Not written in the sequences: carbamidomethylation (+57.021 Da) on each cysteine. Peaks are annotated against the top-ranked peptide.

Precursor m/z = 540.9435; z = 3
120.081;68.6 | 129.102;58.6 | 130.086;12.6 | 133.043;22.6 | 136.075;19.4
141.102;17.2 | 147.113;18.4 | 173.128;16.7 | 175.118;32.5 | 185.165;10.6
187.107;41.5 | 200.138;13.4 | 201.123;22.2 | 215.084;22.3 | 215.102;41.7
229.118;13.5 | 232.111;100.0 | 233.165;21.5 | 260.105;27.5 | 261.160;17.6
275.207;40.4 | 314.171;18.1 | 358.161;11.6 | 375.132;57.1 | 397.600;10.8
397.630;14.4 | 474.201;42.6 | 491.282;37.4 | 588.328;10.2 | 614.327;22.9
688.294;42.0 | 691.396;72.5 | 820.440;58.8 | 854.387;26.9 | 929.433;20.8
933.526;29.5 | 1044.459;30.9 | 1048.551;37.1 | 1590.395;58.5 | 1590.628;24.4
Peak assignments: {"y1-H2O": 129.102, "y1-NH3": 130.086, "a1": 133.043, "y1": 147.113, "int SI-CO": 173.128, "y3-NH3++": 187.107, "int SI": 201.123, "int VD": 215.102, "int DI": 229.118, "a2": 232.111, "b2": 260.105, "y2": 275.207, "int VDV": 314.171, "int DIE": 358.161, "b3": 375.132, "b4": 474.201, "y4": 491.282, "b6": 688.294, "y6": 691.396, "y7": 820.440, "y8": 933.526, "y9": 1048.551}
Leading candidate: CVDVVDIESITDKK
Chance of being right: 99%
Modified residues: only the fixed ones; Molecular formula: C68H117N17O26S; Precursor mass error: +0.6 ppm; Intensity explained: 65%; Bonds covered: 10 of 13; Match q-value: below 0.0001; Measured neutral mass: 1619.809 Da

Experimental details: The sample originates from Schistosoma mansoni. Recorded for this sample: material: esophageal fragment of adult worm; time: adult, 45 days after mouse infection. The proteins underwent trypsin digestion. Which instrument? Q Exactive HF.